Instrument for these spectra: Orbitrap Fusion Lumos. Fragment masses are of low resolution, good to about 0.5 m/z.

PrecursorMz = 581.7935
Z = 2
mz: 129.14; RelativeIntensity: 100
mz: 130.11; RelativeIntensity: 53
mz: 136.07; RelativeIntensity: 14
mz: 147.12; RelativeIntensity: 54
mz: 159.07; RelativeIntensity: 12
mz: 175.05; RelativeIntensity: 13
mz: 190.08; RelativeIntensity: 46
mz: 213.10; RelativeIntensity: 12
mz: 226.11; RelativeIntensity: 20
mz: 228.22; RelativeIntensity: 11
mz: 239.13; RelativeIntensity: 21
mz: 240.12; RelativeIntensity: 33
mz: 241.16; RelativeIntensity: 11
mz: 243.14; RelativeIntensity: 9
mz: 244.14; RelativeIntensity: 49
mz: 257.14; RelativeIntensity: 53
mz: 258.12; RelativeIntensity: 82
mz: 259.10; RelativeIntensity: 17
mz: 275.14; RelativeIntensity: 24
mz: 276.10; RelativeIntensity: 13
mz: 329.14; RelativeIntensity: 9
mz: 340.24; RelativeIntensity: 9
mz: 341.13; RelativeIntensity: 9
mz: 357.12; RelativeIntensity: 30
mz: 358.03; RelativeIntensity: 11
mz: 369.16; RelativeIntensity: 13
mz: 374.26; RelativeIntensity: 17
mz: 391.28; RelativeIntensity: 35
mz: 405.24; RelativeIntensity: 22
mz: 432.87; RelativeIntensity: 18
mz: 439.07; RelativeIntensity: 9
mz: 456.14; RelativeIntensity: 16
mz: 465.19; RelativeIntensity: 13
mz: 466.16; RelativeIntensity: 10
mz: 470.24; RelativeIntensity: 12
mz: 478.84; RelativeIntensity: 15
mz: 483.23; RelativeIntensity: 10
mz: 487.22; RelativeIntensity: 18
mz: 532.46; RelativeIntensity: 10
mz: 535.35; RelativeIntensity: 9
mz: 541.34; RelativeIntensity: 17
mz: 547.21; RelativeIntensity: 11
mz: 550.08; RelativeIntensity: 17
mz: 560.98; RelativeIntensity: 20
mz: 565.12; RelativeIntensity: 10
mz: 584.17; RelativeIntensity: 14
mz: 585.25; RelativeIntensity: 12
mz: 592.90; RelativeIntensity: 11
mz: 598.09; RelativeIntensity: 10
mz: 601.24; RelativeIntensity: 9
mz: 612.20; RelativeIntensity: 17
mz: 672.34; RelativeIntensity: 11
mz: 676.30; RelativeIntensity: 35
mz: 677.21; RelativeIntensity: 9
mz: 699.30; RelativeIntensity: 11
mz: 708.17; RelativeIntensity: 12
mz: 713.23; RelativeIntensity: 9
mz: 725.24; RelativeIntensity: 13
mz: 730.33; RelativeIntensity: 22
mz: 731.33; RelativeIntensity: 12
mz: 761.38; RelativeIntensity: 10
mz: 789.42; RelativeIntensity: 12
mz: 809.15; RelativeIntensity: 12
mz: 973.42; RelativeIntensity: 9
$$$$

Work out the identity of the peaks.
mz,ion
129.14,y1-H2O
147.12,y1
190.08,b1
244.14,y4^2
257.14,y2-H2O
258.12,y2-NH3
275.14,y2
374.26,y3
405.24,a3
470.24,y4-NH3
487.22,y4 or y8^2
547.21,b4
676.30,b5
677.21,b5 13C
730.33,y6
731.33,y6 13C
761.38,a6
789.42,b6
973.42,y8

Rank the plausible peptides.
[+42.0106]-M[+15.9949]DKNELVQK (confidence 99%)

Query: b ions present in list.
b1, b4, b5 and b6.

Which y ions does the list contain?
y1, y2, y3, y4, y6 and y8.

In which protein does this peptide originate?
14-3-3 protein zeta/delta (Ywhaz, P63101), residues 1 to 9.

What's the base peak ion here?
You are looking at y1-H2O at m/z 129.14, which corresponds to the last residue (K), charge 1+ after loss of water.